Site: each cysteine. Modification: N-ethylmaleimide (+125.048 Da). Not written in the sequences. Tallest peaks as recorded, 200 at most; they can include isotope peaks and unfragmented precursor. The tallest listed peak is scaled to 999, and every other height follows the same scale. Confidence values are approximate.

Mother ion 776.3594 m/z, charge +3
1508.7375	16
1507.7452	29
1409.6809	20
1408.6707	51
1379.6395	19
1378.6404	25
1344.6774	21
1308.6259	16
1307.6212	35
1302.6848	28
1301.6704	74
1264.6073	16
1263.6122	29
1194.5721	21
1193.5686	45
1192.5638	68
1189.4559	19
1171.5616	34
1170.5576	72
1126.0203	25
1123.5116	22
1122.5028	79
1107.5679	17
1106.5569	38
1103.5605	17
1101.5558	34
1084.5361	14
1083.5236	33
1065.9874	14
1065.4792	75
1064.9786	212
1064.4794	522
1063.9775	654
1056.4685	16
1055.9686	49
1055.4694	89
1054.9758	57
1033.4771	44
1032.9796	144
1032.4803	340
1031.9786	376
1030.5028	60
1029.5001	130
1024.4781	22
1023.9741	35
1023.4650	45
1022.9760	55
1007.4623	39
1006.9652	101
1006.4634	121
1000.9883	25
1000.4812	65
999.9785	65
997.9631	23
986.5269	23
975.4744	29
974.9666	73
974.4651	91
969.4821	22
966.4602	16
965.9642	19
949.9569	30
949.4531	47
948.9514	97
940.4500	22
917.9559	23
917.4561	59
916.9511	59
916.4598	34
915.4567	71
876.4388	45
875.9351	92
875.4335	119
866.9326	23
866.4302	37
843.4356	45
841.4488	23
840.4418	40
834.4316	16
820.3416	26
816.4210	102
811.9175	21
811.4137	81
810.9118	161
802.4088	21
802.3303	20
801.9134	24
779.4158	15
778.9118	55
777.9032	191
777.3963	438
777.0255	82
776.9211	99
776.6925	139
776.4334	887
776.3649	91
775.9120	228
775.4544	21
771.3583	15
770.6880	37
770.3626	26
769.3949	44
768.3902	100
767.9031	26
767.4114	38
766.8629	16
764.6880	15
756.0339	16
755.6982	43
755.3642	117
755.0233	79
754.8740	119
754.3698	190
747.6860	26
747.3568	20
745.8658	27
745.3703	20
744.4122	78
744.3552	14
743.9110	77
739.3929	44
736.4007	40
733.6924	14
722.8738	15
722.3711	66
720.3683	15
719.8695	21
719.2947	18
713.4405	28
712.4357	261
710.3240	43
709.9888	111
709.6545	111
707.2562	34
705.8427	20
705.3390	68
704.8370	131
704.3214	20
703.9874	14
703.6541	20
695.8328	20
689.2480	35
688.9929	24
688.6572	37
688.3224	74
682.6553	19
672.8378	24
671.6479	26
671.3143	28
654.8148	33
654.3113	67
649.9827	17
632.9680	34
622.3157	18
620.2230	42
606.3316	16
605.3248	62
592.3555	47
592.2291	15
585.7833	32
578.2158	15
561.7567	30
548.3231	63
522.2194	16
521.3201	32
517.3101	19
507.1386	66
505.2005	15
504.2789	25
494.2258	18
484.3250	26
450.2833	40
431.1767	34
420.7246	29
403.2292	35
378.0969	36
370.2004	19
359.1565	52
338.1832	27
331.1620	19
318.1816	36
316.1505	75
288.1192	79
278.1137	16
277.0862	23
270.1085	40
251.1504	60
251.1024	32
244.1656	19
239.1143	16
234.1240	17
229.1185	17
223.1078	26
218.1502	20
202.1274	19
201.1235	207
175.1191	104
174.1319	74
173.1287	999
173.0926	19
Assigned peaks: {"173.13": "a2", "174.13": "a2 iso1", "175.12": "y1", "201.12": "b2", "202.13": "b2 iso1", "229.12": "int. ID", "239.11": "int. TH", "277.09": "int. M(+15.99)E", "316.15": "b3", "338.18": "int. VTH", "370.20": "y6^2+", "378.10": "int. DDM(+15.99)", "420.72": "y7^2+", "431.18": "b4", "450.28": "y3", "505.20": "int. DM(+15.99)EI", "507.14": "int. DDM(+15.99)E", "521.32": "y4", "578.22": "b5", "585.78": "y10^2+", "592.36": "y5", "622.32": "y11-CH4SO^2+", "654.31": "y11^2+", "654.81": "y11^2+ iso1", "671.31": "y17^3+", "671.65": "y17^3+ iso1", "672.84": "y12-CH4SO^2+", "689.25": "b6-H2O", "695.83": "y12-H2O^2+", "704.84": "y12^2+", "705.34": "y12^2+ iso1", "705.84": "y12^2+ iso2", "707.26": "b6", "709.65": "y18^3+", "709.99": "y18^3+ iso1", "710.32": "y18^3+ iso2", "722.37": "y6-NH3", "739.39": "y6", "745.37": "y13-H2O^2+", "745.87": "y13-H2O^2+ iso1", "754.37": "y13^2+", "754.87": "y13^2+ iso1", "755.02": "p-CH4SO^3+", "755.36": "p-CH4SO^3+ iso1", "755.70": "p-CH4SO^3+ iso2", "756.03": "p-CH4SO^3+ iso3", "770.36": "p-H2O^3+", "776.36": "p^3+", "776.69": "p^3+ iso1", "777.03": "p^3+ iso2", "778.91": "y14-CH4SO^2+", "779.42": "y14-CH4SO^2+ iso1", "801.91": "y14-H2O^2+", "802.33": "b7-H2O", "802.41": "y14-H2O^2+ iso1", "810.91": "y14^2+", "811.41": "y14^2+ iso1", "811.92": "y14^2+ iso2", "820.34": "b7", "840.44": "y7", "841.45": "y7 iso1", "843.44": "y15-CH4SO^2+", "866.43": "y15-H2O^2+", "866.93": "y15-H2O^2+ iso1", "875.43": "y15^2+", "875.94": "y15^2+ iso1", "876.44": "y15^2+ iso2", "916.95": "y16-CH4SO^2+", "917.46": "y16-CH4SO^2+ iso1", "917.96": "y16-CH4SO^2+ iso2", "948.95": "y16^2+", "949.45": "y16^2+ iso1", "949.96": "y16^2+ iso2", "969.48": "y8", "974.47": "y17-CH4SO^2+", "974.97": "y17-CH4SO^2+ iso1", "975.47": "y17-CH4SO^2+ iso2", "1006.46": "y17^2+", "1006.97": "y17^2+ iso1", "1007.46": "y17^2+ iso2", "1031.98": "y18-CH4SO^2+", "1032.48": "y18-CH4SO^2+ iso1", "1032.98": "y18-CH4SO^2+ iso2", "1033.48": "y18-CH4SO^2+ iso3", "1054.98": "y18-H2O^2+", "1055.47": "y18-NH3^2+", "1055.97": "y18-NH3^2+ iso1", "1056.47": "y18-NH3^2+ iso2", "1063.98": "y18^2+", "1064.48": "y18^2+ iso1", "1064.98": "y18^2+ iso2", "1065.48": "y18^2+ iso3", "1083.52": "y9", "1084.54": "y9 iso1", "1106.56": "y10-CH4SO", "1107.57": "y10-CH4SO iso1", "1170.56": "y10", "1171.56": "y10 iso1", "1307.62": "y11", "1308.63": "y11 iso1", "1408.67": "y12", "1409.68": "y12 iso1", "1507.75": "y13", "1508.74": "y13 iso1"}
Candidate sequences:
1. SIDDM(+15.99)EIVTHSNETM(+15.99)AAFKR [secure]
Mods: oxidation on M5 and oxidation on M15
Formula: C96H155N27O36S2
Matched intensity: 62%
Cleavages seen: 17 of 19
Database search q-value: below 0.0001
From protein: Probable ubiquitin carboxyl-terminal hydrolase FAF (faf, P55824)
Organism: Drosophila melanogaster
Neutral mass: 2326.056 Da
Order taken from the database: S1-I2, F18-K19
Probably mixed in: ATDAYNFYTTGQAK [z=2] - b2 173.09, y2 218.15, b3 288.12, b4 359.16, y4 403.23, y5 504.28, b5 522.22, y6 605.32, y7 768.39, y8 915.46, y9 1029.50, y10 1192.56

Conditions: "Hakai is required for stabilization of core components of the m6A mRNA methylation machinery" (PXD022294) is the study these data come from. Derived from Drosophila melanogaster. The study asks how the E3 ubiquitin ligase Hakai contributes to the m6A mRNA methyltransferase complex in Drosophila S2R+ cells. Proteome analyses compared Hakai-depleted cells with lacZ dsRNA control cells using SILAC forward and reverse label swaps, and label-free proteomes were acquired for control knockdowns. The sample: strain: S2R+; material: cells; genotype: control knockdown (lacZ dsRNA). Digestion of the proteins employed trypsin. The mass spectrometer used was Q Exactive Plus, with HCD as the fragmentation method.